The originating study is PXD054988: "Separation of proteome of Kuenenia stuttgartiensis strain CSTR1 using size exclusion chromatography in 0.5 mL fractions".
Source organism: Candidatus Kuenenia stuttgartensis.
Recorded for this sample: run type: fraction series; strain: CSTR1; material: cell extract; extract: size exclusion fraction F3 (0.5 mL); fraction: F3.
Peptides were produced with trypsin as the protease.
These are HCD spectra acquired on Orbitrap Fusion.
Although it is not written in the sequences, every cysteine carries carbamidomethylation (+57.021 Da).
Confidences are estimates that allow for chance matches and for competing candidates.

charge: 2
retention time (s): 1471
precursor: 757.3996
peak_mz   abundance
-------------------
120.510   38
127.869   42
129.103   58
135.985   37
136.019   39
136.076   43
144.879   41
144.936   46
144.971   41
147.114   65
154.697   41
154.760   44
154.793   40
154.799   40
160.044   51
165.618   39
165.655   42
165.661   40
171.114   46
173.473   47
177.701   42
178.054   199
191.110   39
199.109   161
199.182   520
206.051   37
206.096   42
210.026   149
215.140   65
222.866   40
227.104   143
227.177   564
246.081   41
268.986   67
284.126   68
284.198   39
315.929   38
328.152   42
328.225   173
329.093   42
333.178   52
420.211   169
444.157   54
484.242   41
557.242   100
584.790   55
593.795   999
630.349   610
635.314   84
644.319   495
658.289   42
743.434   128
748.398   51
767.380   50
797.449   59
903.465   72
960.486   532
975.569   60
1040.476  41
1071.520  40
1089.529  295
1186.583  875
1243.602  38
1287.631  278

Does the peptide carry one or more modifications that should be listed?
No reportable modification.

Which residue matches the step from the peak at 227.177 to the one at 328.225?
A residue mass of 101.048, that of threonine (T), matches the observed gap of 101.048.

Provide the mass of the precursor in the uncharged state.
M = (m/z − 1.00728) × 2 = 1512.785 Da.

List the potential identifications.
LITPEGCLPISGEK
Estimated confidence: almost certain
Close rivals: none in contention

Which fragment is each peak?
y11++: 593.795
y11+: 1186.583
y6+: 630.349
b2+: 227.177
y9+: 960.486
a2+: 199.182
y12++: 644.319
y10+: 1089.529
y12+: 1287.631
b3+: 328.225
y4+: 420.211
int. TP: 199.109
int. PE: 227.104
y7+: 743.434
int. PEGCL: 557.242
y12-H2O++: 635.314
y8+: 903.465
int. PEG: 284.126
y1+: 147.114
int. IT: 215.140
y1-H2O+: 129.103
y11-H2O++: 584.790
int. PEGC: 444.157
y3+: 333.178
parent-H2O++: 748.398
int. TP-CO: 171.114
int. TPE: 328.152
int. PISGE: 484.242
y10-H2O+: 1071.520

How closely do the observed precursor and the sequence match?
The mass error is -0.7 ppm, as the calculated m/z is 757.4002.

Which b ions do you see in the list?
b2 and b3.

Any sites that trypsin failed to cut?
No, none.